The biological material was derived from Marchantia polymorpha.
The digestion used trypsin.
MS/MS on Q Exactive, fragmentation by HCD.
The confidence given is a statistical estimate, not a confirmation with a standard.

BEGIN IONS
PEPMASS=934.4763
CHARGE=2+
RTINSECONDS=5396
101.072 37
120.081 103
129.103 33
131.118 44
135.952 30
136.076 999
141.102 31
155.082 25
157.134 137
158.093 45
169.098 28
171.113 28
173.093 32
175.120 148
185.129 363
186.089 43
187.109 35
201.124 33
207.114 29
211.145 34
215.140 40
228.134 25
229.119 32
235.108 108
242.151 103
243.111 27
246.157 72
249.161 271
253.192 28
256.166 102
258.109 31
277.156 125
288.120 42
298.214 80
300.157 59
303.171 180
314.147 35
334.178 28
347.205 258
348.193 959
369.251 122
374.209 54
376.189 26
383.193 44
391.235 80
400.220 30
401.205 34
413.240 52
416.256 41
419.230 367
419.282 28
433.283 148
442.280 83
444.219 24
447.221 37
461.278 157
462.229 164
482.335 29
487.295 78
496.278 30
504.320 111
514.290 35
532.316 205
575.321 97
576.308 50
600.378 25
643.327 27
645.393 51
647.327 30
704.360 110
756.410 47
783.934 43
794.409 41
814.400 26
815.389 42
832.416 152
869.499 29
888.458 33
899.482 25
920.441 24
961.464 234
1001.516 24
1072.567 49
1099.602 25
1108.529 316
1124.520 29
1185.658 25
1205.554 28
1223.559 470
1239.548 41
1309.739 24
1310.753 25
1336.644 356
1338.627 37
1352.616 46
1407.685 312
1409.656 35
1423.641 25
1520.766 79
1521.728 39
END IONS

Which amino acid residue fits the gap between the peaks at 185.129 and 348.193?
The distance between the peaks is 163.064, which fits the residue mass of tyrosine (Y), 163.063.

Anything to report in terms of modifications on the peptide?
Modifications to report: none.

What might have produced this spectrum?
- LAYIALDFEQEIDTAR (99%)

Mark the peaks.
175.120: y(1), 246.157: y(2), 347.205: y(3), 462.229: y(4), 575.321: y(5), 704.360: y(6), 832.416: y(7), 961.464: y(8), 1108.529: y(9), 1223.559: y(10), 1336.644: y(11), 1407.685: y(12), 1520.766: y(13), 185.129: b(2), 348.193: b(3), 461.278: b(4), 532.316: b(5), 645.393: b(6), 158.093: y(1)-NH3, 444.219: y(4)-H2O, 814.400: y(7)-H2O, 815.389: y(7)-NH3, 1205.554: y(10)-H2O, 157.134: a(2), 433.283: a(4), 504.320: a(5), 155.082: internal TA-H2O, 173.093: internal TA, 201.124: internal LD-CO, 207.114: internal AY-CO, 229.119: internal LD, 235.108: internal AY, 249.161: internal YI-CO, 258.109: internal EQ, 277.156: internal YI, 288.120: internal DTA, 298.214: internal IAL, 300.157: internal ALD, 376.189: internal LDF, 401.205: internal IDTA, 413.240: internal IALD, 419.230: internal AYIA, 101.072: immonium Q, 120.081: immonium F, 136.076: immonium Y

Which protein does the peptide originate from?
Actin (AXG93_4905s1380, A0A176VHK6), residues 244 to 259; the same sequence is also encoded elsewhere (other genes: 1).

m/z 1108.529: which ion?
Ion: y(9). m/z: 1108.529. Corresponds to the last 9 residues (FEQEIDTAR), charge 1+.

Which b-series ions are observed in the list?
b2, b3, b4, b5 and b6.

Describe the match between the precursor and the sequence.
The error is +0.9 ppm, given a calculated m/z of 934.4754.